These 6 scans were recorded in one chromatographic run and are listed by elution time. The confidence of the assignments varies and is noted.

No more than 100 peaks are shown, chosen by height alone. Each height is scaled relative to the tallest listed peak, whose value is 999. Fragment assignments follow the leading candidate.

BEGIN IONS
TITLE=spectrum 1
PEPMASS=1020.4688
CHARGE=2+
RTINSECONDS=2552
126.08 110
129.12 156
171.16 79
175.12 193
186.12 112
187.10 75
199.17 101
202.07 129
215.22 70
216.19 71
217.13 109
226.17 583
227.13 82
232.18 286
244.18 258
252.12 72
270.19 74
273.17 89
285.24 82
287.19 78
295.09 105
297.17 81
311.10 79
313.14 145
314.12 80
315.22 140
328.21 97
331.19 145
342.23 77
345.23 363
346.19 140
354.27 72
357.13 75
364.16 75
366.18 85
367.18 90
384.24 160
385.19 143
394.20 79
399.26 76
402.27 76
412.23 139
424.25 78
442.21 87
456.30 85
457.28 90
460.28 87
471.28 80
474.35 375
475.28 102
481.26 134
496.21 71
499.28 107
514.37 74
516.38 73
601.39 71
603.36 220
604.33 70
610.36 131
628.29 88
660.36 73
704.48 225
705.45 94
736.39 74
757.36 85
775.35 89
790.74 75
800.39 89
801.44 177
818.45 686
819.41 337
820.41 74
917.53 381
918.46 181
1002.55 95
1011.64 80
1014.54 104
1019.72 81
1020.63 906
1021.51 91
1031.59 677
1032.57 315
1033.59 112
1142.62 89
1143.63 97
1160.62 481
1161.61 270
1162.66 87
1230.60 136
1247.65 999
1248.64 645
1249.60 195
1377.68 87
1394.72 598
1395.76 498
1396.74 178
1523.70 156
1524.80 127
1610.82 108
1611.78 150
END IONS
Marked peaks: y_1 at 175.12; y_2 at 232.18; y_3 at 345.23; y_4 at 474.35; y_5 at 603.36; y_6 at 704.48; y_7 at 818.45; y_8 at 917.53; y_9 at 1031.59; y_10 at 1160.62; y_11 at 1247.65; y_12 at 1394.72; y_13 at 1523.70; y_14 at 1610.82; b_3 at 244.18; b_4 at 315.22; y_2-NH3 at 215.22; y_3-NH3 at 328.21; y_4-H2O at 456.30; y_4-NH3 at 457.28; y_7-NH3 at 801.44; y_9-NH3 at 1014.54; y_10-H2O at 1142.62; y_10-NH3 at 1143.63; y_11-NH3 at 1230.60; y_12-NH3 at 1377.68; b_3-H2O at 226.17; b_4-H2O at 297.17; b_5-NH3 at 412.23; b_6-NH3 at 499.28; b_7-NH3 at 628.29; b_8-NH3 at 775.35; a_3 at 216.19; a_4 at 287.19; y_4 isotope at 475.28; y_5 isotope at 604.33; y_6 isotope at 705.45; y_7 isotope at 819.41; y_8 isotope at 918.46; y_9 isotope at 1032.57; y_10 isotope at 1161.61; y_11 isotope at 1248.64; y_12 isotope at 1395.76; y_13 isotope at 1524.80
Sequences that fit:
1) GSVANSEFSENVNTEELGR isolated at M+1 98%
Formula: C83H131N25O35; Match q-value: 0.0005; Species: Exaiptasia diaphana

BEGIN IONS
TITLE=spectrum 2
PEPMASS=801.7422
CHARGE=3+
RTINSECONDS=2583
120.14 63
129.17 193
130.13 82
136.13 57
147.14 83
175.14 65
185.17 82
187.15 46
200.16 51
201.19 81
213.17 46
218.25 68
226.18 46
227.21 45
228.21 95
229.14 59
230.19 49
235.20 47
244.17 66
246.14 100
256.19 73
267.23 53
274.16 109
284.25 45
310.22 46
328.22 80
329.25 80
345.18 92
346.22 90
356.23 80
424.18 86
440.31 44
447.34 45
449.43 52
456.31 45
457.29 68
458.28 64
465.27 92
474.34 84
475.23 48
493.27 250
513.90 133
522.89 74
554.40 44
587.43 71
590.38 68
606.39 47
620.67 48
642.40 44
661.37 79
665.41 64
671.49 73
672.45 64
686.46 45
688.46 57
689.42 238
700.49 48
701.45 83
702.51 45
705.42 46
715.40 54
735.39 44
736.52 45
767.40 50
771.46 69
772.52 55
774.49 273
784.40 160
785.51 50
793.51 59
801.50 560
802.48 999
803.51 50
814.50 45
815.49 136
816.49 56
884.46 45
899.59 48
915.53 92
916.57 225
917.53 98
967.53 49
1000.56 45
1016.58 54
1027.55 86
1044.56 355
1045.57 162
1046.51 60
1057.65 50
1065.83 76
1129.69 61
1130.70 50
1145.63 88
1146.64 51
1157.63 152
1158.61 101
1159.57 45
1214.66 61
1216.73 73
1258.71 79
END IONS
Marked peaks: y_1 at 147.14; y_2 at 218.25; y_3 at 346.22; y_4 at 474.34; y_5 at 587.43; y_6 at 701.45; y_7 at 815.49; y_8 at 916.57; y_10 at 1145.63; y_19^2+ at 1065.83; b_2 at 274.16; b_3 at 345.18; b_6 at 715.40; b_7 at 814.50; b_8 at 915.53; b_10 at 1157.63; b_11 at 1258.71; y_1-H2O at 129.17; y_2-H2O at 200.16; y_2-NH3 at 201.19; y_3-H2O at 328.22; y_3-NH3 at 329.25; y_4-H2O at 456.31; y_4-NH3 at 457.29; b_2-H2O at 256.19; a_2 at 246.14; a_9 at 1016.58; b_9-NH3 or y_9-NH3 at 1027.55; y_9 or b_9 at 1044.56; y_6 isotope at 702.51; y_7 isotope at 816.49; y_8 isotope at 917.53; y_10 isotope at 1146.64; b_10 isotope at 1158.61
Sequences that fit:
1) [Carbamidomethyl]-SEAVDRVTELTTQTNNLQQAK 65%
2) SE[Carbamidomethyl]AVDRVTELTTQTNNLQQAK 10%
The doubt is over which residue is modified.

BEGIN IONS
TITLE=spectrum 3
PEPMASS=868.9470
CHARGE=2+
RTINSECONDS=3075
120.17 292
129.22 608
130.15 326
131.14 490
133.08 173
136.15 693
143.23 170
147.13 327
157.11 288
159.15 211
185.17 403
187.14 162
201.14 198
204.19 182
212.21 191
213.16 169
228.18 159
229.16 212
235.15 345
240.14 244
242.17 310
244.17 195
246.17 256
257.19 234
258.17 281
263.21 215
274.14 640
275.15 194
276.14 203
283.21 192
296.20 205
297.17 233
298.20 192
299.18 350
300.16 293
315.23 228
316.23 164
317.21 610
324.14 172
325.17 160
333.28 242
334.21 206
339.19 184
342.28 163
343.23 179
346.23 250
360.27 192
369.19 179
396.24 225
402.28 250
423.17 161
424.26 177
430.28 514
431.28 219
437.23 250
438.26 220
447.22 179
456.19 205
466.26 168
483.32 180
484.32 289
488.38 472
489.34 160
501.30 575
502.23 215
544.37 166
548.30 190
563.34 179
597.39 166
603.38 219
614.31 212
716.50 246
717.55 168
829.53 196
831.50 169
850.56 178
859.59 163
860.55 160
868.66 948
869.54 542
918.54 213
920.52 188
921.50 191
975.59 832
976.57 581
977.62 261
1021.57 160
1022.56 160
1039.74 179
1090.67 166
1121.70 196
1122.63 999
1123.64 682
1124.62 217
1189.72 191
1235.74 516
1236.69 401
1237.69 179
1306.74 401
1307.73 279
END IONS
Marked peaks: y_1 at 147.13; y_2 at 246.17; y_3 at 360.27; y_4 at 488.38; y_5 at 603.38; y_6 at 716.50; y_7 at 831.50; y_8 at 918.54; y_9 at 975.59; y_10 at 1122.63; y_11 at 1235.74; y_12 at 1306.74; b_3 at 317.21; b_4 at 430.28; b_5 at 501.30; b_6 at 614.31; y_1-H2O at 129.22; y_3-H2O at 342.28; y_3-NH3 at 343.23; b_2-H2O at 185.17; b_3-H2O at 299.18; b_5-H2O at 483.32; b_5-NH3 at 484.32; b_6-NH3 at 597.39; a_4 at 402.28; parent-H2O^2+ at 859.59; immonium F at 120.17; y_4 isotope at 489.34; b_5 isotope at 502.23; y_9 isotope at 976.57; y_10 isotope at 1123.64; y_11 isotope at 1236.69; y_12 isotope at 1307.73
Sequences that fit:
1) DSNLALFGSDLDKNVK isolated at M+1 99%
Formula: C75H122N20O27; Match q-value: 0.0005; Species: Exaiptasia diaphana

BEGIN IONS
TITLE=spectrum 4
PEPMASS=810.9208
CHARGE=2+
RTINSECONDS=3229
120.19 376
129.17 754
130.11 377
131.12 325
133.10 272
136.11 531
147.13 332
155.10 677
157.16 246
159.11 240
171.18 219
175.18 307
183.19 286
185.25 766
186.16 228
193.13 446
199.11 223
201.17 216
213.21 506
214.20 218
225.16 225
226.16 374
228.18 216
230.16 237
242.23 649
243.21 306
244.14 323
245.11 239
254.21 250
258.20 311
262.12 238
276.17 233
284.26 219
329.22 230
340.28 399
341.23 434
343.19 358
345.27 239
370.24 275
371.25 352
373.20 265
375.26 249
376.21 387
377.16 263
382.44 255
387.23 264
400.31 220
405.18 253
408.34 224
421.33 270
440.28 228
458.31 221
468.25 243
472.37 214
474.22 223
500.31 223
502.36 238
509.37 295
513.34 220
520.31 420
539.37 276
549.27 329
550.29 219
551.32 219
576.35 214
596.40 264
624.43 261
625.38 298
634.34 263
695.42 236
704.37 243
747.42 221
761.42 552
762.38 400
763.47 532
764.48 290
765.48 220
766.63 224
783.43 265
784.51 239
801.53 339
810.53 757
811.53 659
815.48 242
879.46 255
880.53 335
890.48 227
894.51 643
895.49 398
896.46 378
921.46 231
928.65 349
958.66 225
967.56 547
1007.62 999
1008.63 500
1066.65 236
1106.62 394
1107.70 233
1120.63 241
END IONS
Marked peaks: y_1 at 147.13; y_3 at 408.34; y_4 at 509.37; y_5 at 624.43; y_8 at 894.51; y_9 at 1007.62; y_10 at 1120.63; y_11^2+ at 625.38; b_2 at 242.23; b_3 at 371.25; b_4 at 500.31; b_7 at 783.43; y_1-H2O at 129.17; y_2-H2O at 276.17; b_2-NH3 at 225.16; b_5-NH3 at 596.40; b_8-H2O at 879.46; a_3 at 343.19; a_4 at 472.37; parent-H2O^2+ at 801.53; immonium F at 120.19; y_8 isotope at 895.49; y_9 isotope at 1008.63
Sequences that fit:
1) LQEELLGNVDTNFK isolated at M+1 99%
Formula: C71H114N18O25; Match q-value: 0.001; Species: Exaiptasia diaphana

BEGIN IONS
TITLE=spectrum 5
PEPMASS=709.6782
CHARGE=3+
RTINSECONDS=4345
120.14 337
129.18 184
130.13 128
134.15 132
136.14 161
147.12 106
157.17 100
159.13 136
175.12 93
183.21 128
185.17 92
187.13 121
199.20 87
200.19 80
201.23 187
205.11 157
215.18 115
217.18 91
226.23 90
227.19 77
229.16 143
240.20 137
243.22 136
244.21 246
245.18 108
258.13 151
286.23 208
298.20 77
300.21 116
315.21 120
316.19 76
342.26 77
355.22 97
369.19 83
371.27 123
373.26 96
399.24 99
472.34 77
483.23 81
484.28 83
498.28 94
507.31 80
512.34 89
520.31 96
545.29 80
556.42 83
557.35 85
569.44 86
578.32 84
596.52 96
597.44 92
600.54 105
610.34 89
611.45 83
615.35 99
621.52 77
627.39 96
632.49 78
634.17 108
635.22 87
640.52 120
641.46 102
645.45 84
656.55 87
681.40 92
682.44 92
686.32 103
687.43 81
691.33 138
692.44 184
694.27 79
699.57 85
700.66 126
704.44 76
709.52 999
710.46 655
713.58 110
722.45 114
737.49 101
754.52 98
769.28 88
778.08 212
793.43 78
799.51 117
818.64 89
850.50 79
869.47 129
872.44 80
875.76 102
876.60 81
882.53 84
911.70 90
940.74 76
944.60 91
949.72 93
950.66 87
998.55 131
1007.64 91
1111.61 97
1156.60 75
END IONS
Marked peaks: y_1 at 147.12; y_2 at 244.21; y_3 at 373.26; y_4 at 472.34; y_5 at 600.54; y_6 at 737.49; y_7 at 850.50; y_10^2+ at 640.52; y_13^2+ at 818.64; y_14^2+ at 875.76; y_15^2+ at 949.72; b_2 at 229.16; y_1-H2O at 129.18; y_2-H2O at 226.23; y_3-H2O at 355.22; a_2 at 201.23; immonium F at 120.14; immonium W at 159.13
Sequences that fit:
1) IDFDEQVNEWLHQVEPK isolated at M+1 99%
Formula: C96H140N24O31; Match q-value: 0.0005

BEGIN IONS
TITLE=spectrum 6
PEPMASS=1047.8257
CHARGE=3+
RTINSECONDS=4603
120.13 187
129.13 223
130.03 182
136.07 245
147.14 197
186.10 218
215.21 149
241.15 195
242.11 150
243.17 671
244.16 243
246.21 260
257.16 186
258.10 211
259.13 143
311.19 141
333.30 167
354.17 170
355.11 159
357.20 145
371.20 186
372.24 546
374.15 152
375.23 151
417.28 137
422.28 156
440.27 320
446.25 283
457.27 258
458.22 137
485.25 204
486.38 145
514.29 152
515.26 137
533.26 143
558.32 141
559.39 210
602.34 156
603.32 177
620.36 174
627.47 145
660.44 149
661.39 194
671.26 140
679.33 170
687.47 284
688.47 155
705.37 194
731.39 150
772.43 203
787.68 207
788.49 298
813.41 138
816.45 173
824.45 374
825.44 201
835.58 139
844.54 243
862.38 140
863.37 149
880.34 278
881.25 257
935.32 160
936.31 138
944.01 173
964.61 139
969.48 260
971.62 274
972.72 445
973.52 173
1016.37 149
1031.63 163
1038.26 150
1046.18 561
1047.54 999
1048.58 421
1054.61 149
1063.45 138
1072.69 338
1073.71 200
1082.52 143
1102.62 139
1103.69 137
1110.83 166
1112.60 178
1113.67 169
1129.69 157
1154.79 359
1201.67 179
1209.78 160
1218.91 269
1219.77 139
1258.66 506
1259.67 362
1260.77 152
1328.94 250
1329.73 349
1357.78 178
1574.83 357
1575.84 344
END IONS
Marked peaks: y_1 at 147.14; y_2 at 246.21; y_3 at 375.23; y_4 at 446.25; y_5 at 559.39; y_6 at 687.47; y_7 at 824.45; y_8 at 971.62; y_9 at 1072.69; y_10 at 1201.67; y_11 at 1258.66; y_12 at 1357.78; y_14 at 1574.83; y_15^2+ at 844.54; y_16^2+ at 880.34; y_17^2+ at 944.01; y_18^2+ at 972.72; y_20^2+ at 1110.83; y_22^2+ at 1218.91; y_24^2+ at 1328.94; b_3 at 243.17; b_4 at 372.24; b_5 at 485.25; b_7 at 705.37; y_1-H2O at 129.13; y_9-H2O at 1054.61; y_15-H2O^2+ at 835.58; y_22-H2O^2+ at 1209.78; b_4-H2O at 354.17; b_8-H2O at 816.45; a_3 at 215.21; a_6 at 514.29; immonium F at 120.13; immonium Y at 136.07; y_6 isotope at 688.47; y_7 isotope at 825.44; y_9 isotope at 1073.71; y_11 isotope at 1259.67; y_14 isotope at 1575.84
Sequences that fit:
1) GGQELGYESEFGQAIGC[Carbamidomethyl]VGETFHQLAEVK isolated at M+1 99%
Formula: C137H206N36O47S; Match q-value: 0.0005; Species: Exaiptasia diaphana

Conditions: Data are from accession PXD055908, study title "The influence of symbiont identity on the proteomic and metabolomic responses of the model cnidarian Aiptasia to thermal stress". The origin of the sample is Exaiptasia diaphana. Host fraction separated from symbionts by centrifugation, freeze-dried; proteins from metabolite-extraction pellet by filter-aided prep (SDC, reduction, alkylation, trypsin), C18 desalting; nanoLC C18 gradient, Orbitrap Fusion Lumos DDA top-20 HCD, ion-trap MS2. Sample conditions: material: host tissue fraction (symbionts removed). The protease used was trypsin. Note that the data were acquired on Orbitrap Fusion Lumos with HCD fragmentation. Fragment m/z values are accurate only to about 0.5.